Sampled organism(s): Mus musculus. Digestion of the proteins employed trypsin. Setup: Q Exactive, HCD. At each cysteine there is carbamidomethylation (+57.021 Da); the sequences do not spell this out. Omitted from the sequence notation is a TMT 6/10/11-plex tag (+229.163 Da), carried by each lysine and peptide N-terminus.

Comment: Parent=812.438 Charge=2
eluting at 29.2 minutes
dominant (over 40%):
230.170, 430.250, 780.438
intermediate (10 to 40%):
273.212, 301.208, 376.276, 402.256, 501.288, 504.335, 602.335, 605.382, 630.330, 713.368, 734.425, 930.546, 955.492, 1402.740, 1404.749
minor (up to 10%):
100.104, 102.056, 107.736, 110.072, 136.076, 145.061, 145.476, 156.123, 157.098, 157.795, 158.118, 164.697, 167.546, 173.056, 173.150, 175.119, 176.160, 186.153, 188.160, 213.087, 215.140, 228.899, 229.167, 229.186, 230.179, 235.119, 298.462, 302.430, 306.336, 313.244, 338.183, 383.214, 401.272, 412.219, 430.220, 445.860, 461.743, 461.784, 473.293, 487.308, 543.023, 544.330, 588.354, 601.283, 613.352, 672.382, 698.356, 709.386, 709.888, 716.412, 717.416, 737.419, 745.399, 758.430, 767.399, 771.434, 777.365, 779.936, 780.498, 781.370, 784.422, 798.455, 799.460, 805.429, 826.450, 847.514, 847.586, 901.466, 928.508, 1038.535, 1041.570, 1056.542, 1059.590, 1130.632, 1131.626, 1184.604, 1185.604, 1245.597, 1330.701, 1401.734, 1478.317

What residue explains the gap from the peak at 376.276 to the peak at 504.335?
The spacing of 128.059 matches glutamine (Q), whose residue mass is 128.059.

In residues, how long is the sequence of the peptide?
A total of 10 residues.

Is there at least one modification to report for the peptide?
Yes. Mods: oxidation on M5.

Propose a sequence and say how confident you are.
AEAEM[Oxidation]LETQK
ID confidence: 0.99
Other possibilities: none

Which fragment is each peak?
102.06 is immonium E, 230.17 is intact tag, 273.21 is a1, 301.21 is b1, 376.28 is y1, 402.26 is a2, 430.25 is b2, 473.29 is a3, 487.31 is y2-NH3, 501.29 is b3, 504.34 is y2, 588.35 is y3-NH3, 602.34 is a4, 605.38 is y3, 630.33 is b4, 713.37 is b5-CH4SO, 716.41 is y4-H2O, 734.43 is y4, 777.37 is b5, 780.44 is p-CH4SO(2+), 826.45 is b6-CH4SO, 847.51 is y5, 930.55 is y6-CH4SO, 955.49 is b7-CH4SO, 1056.54 is b8-CH4SO, 1059.59 is y7-CH4SO, 1130.63 is y8-CH4SO, 1184.60 is b9-CH4SO